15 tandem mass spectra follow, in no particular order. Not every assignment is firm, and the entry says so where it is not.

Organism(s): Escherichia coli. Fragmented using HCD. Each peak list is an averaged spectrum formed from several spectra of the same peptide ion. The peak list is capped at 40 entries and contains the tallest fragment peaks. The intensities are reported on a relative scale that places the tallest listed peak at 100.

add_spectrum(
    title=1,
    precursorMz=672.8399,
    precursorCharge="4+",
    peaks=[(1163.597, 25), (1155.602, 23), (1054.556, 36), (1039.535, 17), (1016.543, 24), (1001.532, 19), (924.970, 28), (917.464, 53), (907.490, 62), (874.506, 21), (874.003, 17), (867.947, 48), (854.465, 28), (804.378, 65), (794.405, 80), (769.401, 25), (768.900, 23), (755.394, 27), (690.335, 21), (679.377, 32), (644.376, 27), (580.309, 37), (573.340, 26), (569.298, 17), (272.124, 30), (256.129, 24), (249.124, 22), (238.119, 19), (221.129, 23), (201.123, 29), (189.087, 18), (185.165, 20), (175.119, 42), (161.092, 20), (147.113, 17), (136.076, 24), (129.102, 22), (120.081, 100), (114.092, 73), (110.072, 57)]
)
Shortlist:
  VNENLDINPT(ac)HYLDINHADIVAR | 60%
Identified fragments: y1 175.119; y5 573.340; y6 644.376; y13^2 768.900; b20-H2O^2 1163.597; immonium H 110.072; immonium Y 136.076; y13^2 iso1 769.401

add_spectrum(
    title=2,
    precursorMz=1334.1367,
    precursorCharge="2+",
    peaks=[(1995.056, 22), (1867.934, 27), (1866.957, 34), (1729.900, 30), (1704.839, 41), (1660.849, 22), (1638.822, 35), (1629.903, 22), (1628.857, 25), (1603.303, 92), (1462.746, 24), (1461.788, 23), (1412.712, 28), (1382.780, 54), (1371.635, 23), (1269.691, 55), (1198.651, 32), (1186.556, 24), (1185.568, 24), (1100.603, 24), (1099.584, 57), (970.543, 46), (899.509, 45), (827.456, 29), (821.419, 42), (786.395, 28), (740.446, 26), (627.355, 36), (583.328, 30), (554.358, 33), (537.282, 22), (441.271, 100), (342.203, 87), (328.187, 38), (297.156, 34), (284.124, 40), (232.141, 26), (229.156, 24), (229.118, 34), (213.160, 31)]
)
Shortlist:
  DTNGFDILMGQFAHNIENIWGFK | 60%
Identified fragments: y4 537.282; y14 1660.849

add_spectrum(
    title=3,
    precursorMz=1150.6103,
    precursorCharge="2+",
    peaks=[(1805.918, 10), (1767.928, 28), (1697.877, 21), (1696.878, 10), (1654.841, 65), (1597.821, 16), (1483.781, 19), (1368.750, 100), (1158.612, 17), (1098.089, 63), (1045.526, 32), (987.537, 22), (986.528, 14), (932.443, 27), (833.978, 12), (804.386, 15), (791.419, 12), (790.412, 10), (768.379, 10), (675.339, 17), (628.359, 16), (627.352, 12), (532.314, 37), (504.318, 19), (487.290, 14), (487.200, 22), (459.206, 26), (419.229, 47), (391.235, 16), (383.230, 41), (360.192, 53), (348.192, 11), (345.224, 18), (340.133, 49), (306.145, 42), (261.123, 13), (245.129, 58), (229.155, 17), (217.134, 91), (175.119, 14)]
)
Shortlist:
  AAYLLLGN(deam)DPLLLQESQDAVR | 99%
Identified fragments: y1 175.119; y3 345.224; y6 675.339; y7 804.386; y9 1045.526; y10 1158.612; y13 1483.781; b3 306.145; b4 419.229; b5 532.314; y11-H2O^2 627.352; a4 391.235; a5 504.318; AYL internal 348.192

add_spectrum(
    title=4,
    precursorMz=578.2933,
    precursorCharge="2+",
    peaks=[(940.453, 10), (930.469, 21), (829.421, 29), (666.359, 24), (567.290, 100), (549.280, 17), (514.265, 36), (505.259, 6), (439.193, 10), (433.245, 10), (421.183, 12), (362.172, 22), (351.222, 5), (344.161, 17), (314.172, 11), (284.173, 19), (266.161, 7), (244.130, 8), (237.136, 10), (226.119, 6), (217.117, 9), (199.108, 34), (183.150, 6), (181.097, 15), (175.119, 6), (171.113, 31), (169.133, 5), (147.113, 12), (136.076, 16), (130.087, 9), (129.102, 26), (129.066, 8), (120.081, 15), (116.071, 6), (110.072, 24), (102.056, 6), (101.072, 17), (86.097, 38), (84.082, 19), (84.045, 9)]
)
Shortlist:
  GAPTYVPGEHK | 99%
Identified fragments: y1 147.113; y2 284.173; y5 567.290; y6 666.359; y7 829.421; y8 930.469; y9^2 514.265; b2 129.066; b3 226.119; y1-H2O 129.102; y1-NH3 130.087; y2-H2O 266.161; y5-H2O 549.280; a2 101.072; PT-CO internal 171.113; PT-H2O internal 181.097; PT internal 199.108; PTY-H2O internal 344.161; PTY internal 362.172; PGEH internal 421.183; immonium E-H2O 84.045; immonium K-NH3 84.082; immonium E 102.056; immonium H 110.072; immonium Y 136.076

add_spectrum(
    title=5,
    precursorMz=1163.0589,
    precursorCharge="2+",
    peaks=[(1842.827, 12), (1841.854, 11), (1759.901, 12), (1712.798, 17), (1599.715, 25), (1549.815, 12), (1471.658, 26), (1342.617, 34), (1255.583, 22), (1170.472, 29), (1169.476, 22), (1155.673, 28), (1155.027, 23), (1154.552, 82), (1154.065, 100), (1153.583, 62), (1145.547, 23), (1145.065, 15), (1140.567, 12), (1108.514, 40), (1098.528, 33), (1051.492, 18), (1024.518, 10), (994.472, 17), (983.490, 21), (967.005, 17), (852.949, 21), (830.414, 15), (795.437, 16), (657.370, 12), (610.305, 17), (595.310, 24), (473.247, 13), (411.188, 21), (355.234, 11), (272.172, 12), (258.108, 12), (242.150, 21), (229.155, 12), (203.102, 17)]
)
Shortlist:
  QLLQ(deam)ELQESFGGPTGEHNSPR | 95%
Identified fragments: y2 272.172; y4 473.247; y5 610.305; y9 994.472; y10 1051.492; y11 1108.514; y12 1255.583; y13 1342.617; y14 1471.658; y15 1599.715; y16 1712.798; y17 1841.854; b2 242.150; b3 355.234; b5-H2O 595.310; parent-H2O^2 1154.065; parent-NH3^2 1154.552; QE internal 258.108; y17 iso1 1842.827

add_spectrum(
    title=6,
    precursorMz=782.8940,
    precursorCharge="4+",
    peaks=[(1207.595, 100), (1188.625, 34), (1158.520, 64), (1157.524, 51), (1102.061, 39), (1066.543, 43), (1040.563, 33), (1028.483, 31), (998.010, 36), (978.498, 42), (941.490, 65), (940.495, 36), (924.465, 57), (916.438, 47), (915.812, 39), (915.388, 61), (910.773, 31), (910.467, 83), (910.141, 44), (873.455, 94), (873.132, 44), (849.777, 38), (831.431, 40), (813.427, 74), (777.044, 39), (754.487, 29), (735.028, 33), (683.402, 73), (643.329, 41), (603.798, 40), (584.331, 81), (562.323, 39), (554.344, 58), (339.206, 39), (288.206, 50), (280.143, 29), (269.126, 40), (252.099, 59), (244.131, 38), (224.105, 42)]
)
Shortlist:
  (succ)-GPLQAM(ox)LVAHDGPVLGLHPMFGPDSGSLAK | 85%
Identified fragments: y6 562.323; y9 831.431; y10 978.498; y12^2 603.798; y19^2 940.495; y20^2 998.010; y21^2 1066.543; y22^2 1102.061; PLQ internal 339.206

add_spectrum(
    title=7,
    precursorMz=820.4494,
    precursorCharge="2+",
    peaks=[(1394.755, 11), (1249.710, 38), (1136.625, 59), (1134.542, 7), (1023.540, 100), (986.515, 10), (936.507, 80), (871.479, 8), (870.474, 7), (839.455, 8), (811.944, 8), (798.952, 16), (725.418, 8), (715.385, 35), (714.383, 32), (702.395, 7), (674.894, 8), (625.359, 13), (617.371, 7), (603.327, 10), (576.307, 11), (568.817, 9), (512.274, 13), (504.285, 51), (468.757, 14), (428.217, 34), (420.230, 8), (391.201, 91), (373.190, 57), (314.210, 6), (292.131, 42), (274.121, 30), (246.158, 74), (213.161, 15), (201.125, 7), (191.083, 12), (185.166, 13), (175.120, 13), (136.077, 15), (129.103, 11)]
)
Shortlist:
  (carb)-FTVLISPHVNKDAR | 99%
Identified fragments: y1 175.120; y2 246.158; y5 603.327; y6 702.395; y7 839.455; y7^2 420.230; y8 936.507; y8^2 468.757; y9 1023.540; y9^2 512.274; y10 1136.625; y10^2 568.817; y11 1249.710; y11^2 625.359; y12^2 674.894; y13^2 725.418; b1 191.083; b2 292.131; b3 391.201; b4 504.285; b5 617.371; b12 1394.755; b2-H2O 274.121; b3-H2O 373.190; parent-NH3^2 811.944; VL-CO internal 185.166; TV internal 201.125; VL internal 213.161; TVL internal 314.210

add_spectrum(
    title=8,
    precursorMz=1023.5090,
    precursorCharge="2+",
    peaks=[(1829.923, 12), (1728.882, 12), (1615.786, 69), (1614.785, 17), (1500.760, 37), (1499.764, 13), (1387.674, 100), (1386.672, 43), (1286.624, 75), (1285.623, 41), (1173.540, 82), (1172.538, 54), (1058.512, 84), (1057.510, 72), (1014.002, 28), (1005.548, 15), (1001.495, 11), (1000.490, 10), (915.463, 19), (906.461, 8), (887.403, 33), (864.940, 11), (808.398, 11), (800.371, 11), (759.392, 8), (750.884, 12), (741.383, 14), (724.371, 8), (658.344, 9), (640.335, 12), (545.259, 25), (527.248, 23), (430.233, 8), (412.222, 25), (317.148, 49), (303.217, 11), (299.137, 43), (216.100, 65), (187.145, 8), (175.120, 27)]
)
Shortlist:
  SQTIDLTLDGLSCGHCVKR | 90%
Identified fragments: y1 175.120; y2 303.217; b2 216.100; b3 317.148; b4 430.233; b5 545.259; b6 658.344; b7 759.392; b3-H2O 299.137; b4-H2O 412.222; b5-H2O 527.248; b6-H2O 640.335; b7-H2O 741.383; b14-H2O 1386.672

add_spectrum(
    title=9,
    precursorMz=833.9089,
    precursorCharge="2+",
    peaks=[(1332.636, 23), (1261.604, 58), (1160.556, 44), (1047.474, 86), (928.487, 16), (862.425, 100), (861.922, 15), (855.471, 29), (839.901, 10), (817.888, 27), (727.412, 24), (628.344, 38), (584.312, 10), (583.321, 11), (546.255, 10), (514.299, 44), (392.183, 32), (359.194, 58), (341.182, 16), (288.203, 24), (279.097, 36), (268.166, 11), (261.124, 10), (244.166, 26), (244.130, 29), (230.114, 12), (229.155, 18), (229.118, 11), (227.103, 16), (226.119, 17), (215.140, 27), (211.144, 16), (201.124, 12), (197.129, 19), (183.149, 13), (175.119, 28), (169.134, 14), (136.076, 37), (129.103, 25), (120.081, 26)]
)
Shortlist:
  YDLATLC(diox)QVNPELR | 99%
Identified fragments: y1 175.119; y2 288.203; y4 514.299; y5 628.344; y6 727.412; y7 855.471; b2 279.097; b3 392.183; b5-H2O 546.255; immonium Y 136.076

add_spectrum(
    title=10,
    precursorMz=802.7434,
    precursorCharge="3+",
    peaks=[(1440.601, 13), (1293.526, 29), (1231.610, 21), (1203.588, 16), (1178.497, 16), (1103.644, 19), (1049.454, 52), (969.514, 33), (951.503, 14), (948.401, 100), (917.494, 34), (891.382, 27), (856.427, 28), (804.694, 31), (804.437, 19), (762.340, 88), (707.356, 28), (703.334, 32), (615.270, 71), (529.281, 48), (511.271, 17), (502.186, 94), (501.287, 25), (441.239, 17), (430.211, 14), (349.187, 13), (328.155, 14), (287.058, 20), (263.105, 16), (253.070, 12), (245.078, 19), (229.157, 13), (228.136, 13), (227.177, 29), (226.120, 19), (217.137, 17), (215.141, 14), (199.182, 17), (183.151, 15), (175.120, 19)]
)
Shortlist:
  LLM(ox)PQSGTVFLGDNPINMLSSR | 85%
Identified fragments: y1 175.120; y3 349.187; y6 707.356; y8 917.494; y11 1203.588; b2 227.177; a2 199.182

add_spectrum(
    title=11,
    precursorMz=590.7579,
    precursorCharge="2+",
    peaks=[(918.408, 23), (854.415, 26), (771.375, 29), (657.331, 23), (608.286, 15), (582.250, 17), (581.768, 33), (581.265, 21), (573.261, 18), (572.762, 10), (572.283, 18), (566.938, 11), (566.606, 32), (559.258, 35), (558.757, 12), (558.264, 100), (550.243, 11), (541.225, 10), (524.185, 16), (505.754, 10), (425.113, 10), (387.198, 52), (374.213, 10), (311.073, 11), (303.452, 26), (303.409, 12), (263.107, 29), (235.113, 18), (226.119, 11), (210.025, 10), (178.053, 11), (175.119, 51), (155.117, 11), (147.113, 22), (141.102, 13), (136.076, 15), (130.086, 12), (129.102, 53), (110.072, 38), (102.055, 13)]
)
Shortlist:
  VM(diox)M(ox)NVGNPDR | 99%
Identified fragments: y1 175.119; y3 387.198; y5 558.264; y6 657.331; y7 771.375; y8 918.408; y9^2 541.225; b2 263.107; b4 524.185; y8-CH4SO 854.415; b5-CH4SO 559.258; a2 235.113; parent-CH4SO^2 558.757; parent-NH3^2 582.250; M(diox)M(ox) internal 311.073; M(diox)M(ox)N internal 425.113

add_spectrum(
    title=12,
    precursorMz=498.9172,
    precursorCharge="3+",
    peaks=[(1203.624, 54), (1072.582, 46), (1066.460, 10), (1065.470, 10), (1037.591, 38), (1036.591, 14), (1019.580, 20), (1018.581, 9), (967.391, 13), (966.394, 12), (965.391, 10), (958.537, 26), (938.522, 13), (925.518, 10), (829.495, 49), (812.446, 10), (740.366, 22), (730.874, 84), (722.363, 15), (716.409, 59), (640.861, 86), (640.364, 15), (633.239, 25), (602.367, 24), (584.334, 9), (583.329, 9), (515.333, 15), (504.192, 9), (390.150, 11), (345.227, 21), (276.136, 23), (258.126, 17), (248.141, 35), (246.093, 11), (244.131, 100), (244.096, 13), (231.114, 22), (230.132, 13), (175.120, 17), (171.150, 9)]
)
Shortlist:
  QFM(ox)NELNSGLGLR | 99%
Identified fragments: y1 175.120; y3 345.227; y5 515.333; y6 602.367; y7 716.409; y8 829.495; y9 958.537; y10 1072.582; b2 276.136; b2-H2O 258.126; a2 248.141

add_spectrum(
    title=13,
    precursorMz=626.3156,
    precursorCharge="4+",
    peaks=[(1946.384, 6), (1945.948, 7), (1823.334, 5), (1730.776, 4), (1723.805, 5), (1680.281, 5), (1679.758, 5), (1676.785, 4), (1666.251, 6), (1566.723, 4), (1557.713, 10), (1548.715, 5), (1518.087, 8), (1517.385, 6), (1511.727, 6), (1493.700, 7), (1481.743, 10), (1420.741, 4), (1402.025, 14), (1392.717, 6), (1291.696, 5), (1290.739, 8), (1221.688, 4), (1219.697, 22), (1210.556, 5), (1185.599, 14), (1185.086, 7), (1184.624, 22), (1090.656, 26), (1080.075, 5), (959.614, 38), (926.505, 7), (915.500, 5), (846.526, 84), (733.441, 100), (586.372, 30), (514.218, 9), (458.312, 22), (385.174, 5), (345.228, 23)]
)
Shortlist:
  LDIDFTFAC(cam)EAEMLIFQLGLR | 90%
Identified fragments: y3 345.228; y4 458.312; y5 586.372; y6 733.441; y7 846.526; y8 959.614; y9 1090.656; y10 1219.697; y11 1290.739

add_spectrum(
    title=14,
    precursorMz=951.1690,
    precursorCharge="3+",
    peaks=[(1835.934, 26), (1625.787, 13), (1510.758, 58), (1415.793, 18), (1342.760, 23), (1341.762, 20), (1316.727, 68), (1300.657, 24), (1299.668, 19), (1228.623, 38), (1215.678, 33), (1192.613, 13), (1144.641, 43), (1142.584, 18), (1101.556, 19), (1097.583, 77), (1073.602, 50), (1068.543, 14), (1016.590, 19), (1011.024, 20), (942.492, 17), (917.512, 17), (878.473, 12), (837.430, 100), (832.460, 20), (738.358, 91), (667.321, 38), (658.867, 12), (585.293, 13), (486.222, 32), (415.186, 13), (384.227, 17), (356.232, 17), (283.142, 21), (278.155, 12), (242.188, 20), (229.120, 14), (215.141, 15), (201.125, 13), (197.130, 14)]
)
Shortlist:
  IKNLTFNGKPIDPNAMFLVATNNYR | 99%
Identified fragments: y5 667.321; y6 738.358; y7 837.430; y9 1097.583; y10 1228.623; y11 1299.668; y13 1510.758; y14 1625.787; y16 1835.934; y18^2 1011.024; b2 242.188; b3 356.232; b9 1016.590; b12 1341.762; LT-H2O internal 197.130; ID-CO internal 201.125; LT internal 215.141; ID internal 229.120; PNA internal 283.142; y11 iso1 1300.657; b12 iso1 1342.760

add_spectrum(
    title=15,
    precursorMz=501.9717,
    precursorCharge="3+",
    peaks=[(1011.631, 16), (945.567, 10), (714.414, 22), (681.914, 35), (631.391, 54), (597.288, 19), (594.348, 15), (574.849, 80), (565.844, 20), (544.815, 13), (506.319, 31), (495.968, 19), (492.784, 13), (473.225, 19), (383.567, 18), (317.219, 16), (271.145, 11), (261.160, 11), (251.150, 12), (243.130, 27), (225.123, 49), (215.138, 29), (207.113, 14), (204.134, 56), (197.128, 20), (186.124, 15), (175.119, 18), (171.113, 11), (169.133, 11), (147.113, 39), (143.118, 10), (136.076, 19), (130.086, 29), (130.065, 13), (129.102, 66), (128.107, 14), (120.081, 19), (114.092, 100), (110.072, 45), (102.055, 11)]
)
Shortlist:
  (ac)-VTIHTARPGIVIGK | 99%
Identified fragments: y1 147.113; y2 204.134; y3 317.219; y10 1011.631; y10^2 506.319; y11^2 574.849; y11^3 383.567; y12^2 631.391; y13^2 681.914; b10^2 544.815; b11^2 594.348; y1-H2O 129.102; y1-NH3 130.086; y2-H2O 186.124; y11-H2O^2 565.844; b2-H2O 225.123; a1 114.092; a2 215.138; parent-H2O^3 495.968; GI-CO internal 143.118; GI internal 171.113; IH internal 251.150; immonium H 110.072